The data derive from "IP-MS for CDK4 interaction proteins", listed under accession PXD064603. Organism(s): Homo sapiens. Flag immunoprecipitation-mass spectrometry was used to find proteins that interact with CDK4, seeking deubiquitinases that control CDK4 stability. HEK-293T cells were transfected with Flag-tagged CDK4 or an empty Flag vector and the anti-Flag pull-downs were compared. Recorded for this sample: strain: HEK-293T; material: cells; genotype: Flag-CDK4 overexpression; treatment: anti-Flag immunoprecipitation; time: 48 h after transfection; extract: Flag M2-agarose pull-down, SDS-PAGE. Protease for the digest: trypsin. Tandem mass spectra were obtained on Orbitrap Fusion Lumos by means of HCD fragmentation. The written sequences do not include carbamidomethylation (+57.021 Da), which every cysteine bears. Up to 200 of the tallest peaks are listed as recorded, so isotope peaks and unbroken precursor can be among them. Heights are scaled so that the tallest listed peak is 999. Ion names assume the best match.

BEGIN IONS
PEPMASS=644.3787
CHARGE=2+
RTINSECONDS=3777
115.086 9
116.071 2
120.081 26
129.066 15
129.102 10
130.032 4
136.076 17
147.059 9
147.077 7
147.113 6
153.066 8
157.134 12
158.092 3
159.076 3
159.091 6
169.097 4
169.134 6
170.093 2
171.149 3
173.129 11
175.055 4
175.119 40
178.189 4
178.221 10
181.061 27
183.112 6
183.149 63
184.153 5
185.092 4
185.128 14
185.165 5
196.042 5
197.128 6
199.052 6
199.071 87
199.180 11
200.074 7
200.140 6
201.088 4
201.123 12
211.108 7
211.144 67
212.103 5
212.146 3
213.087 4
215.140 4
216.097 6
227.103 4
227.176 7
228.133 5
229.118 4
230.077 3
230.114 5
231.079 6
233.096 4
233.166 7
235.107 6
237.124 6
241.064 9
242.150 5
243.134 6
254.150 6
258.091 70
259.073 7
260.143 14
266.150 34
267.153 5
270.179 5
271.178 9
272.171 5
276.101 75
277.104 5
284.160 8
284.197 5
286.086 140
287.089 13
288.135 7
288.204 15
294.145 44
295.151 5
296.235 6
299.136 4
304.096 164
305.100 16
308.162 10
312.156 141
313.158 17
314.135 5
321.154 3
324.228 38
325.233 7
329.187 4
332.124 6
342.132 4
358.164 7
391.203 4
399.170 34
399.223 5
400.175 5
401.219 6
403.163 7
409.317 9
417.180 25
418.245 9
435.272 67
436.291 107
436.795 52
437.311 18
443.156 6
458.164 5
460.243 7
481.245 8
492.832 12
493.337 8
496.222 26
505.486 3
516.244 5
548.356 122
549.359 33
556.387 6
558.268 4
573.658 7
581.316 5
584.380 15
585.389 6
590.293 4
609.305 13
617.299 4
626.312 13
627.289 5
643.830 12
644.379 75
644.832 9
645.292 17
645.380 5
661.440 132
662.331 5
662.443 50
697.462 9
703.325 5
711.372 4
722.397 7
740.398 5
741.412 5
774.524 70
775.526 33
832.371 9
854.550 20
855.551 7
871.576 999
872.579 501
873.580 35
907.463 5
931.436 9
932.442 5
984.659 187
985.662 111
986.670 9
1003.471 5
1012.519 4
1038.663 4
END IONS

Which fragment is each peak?
175.119,y1
288.204,y2
435.272,y3
548.356,y4
661.440,y5
774.524,y6
871.576,y7
436.291,y7++
984.659,y8
492.832,y8++
304.096,b2
417.180,b3
740.398,b6
158.092,y1-NH3
271.178,y2-NH3
418.245,y3-NH3
854.550,y7-NH3
286.086,b2-H2O
399.170,b3-H2O
496.222,b4-H2O
609.305,b5-H2O
722.397,b6-H2O
116.071,a1
276.101,a2
644.379,precursor++
183.149,internal LP-CO
199.180,internal LI-CO
211.144,internal LP
227.176,internal LI
324.228,internal LPL
437.311,internal LPLI
584.380,internal PLIIF
697.462,internal PLIIFL
120.081,imm(F)
184.153,internal LP-CO isotope
212.146,internal LP isotope
277.104,a2 isotope
287.089,b2-H2O isotope
305.100,b2 isotope
325.233,internal LPL isotope
400.175,b3-H2O isotope
436.795,y7++ isotope
493.337,y8++ isotope
549.359,y4 isotope
585.389,internal PLIIF isotope
662.443,y5 isotope
775.526,y6 isotope
855.551,y7-NH3 isotope
872.579,y7 isotope
873.580,y7 2nd isotope
985.662,y8 isotope
986.670,y8 2nd isotope

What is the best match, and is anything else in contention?
E[+14.0157]CLPLIIFLR
Confidence in the match: very likely